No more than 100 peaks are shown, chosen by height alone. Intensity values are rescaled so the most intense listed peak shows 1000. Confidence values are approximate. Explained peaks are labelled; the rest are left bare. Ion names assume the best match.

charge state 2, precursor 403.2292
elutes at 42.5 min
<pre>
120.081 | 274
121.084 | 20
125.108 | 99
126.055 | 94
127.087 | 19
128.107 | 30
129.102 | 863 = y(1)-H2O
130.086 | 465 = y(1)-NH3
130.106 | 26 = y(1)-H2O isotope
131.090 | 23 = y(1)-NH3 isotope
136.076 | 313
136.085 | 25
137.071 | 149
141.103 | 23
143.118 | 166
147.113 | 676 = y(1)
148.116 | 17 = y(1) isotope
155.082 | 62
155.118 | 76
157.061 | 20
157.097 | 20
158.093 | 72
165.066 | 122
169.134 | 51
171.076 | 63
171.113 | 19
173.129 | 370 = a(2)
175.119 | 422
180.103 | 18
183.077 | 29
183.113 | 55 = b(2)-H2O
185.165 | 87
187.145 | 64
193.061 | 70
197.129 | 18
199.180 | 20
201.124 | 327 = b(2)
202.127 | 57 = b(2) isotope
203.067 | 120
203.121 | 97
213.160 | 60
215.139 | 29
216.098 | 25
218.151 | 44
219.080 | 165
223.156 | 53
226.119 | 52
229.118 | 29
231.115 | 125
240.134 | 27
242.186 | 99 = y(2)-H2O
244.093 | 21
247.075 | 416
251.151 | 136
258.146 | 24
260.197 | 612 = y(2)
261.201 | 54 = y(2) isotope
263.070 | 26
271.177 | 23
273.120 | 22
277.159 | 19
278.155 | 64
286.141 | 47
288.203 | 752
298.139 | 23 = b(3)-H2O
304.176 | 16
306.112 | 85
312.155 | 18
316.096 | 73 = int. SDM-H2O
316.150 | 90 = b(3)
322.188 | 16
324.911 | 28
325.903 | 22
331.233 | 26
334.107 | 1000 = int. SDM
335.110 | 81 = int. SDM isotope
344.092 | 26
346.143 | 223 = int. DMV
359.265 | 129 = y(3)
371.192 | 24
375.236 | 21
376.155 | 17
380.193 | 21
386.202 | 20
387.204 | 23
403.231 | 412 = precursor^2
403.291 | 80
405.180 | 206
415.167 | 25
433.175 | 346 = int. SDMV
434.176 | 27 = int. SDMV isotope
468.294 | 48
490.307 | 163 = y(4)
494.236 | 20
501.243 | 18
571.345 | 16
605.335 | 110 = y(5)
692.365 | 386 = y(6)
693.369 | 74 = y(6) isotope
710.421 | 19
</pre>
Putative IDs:
1. LSDMVIK, almost certain
Modifications: none; Molecular formula: C35H64N8O11S; Protein: Permease, GntP family (TDE_0207, Q73R84); Protein positions: 88-94; Species: Treponema denticola; Order taken from the database: none

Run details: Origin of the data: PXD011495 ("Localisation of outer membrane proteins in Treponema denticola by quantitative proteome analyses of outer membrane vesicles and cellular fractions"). The sample was sourced from Treponema denticola ATCC 35405. Label-free proteomics of Treponema denticola outer membrane vesicles and cellular fractions to localise outer membrane proteins and lipoproteins. Whole cell samples are compared with other fractions across replicates. Sample details: strain: ATCC 35405. The digest was prepared with trypsin. Data acquired on Q Exactive.